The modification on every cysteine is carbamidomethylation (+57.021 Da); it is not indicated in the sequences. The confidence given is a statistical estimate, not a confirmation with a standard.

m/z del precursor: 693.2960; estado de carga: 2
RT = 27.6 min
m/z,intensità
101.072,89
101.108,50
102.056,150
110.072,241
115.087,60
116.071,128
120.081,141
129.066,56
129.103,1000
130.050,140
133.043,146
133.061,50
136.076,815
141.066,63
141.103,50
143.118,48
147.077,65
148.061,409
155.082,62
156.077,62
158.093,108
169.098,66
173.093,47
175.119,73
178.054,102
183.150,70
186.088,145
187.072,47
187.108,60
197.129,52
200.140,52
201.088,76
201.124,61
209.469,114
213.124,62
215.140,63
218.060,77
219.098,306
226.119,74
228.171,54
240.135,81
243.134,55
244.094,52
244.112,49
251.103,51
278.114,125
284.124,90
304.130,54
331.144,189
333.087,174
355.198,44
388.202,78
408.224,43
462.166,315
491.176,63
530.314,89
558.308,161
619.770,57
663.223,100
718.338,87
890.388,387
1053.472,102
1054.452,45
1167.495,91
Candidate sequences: {"KVCGLCGDYNAE": "secure, 99%"}
Modifications: only the fixed ones
Error: +1.7 ppm
Neutral mass: 1384.577 Da
Residues whose order the peaks leave open: K1-V2, G4-L5, G7-D8, Y9-N10
Annotation:
a1: 101.11
immonium E: 102.06
y1-H2O: 130.05
immonium C(cam): 133.04
immonium Y: 136.08
y1: 148.06
y2-H2O: 201.09
y2: 219.10
b2: 228.17
internal-CGL: 331.14
internal-CGD: 333.09
b3: 388.20
internal-CGLC: 491.18
a5: 530.31
b5: 558.31
b11++: 619.77
b6: 718.34
b8: 890.39
b10: 1167.50

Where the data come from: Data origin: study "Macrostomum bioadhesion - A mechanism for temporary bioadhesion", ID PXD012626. The sample was taken from Macrostomum lignano. Digest: Lys-N. Which instrument and fragmentation? Q Exactive and HCD.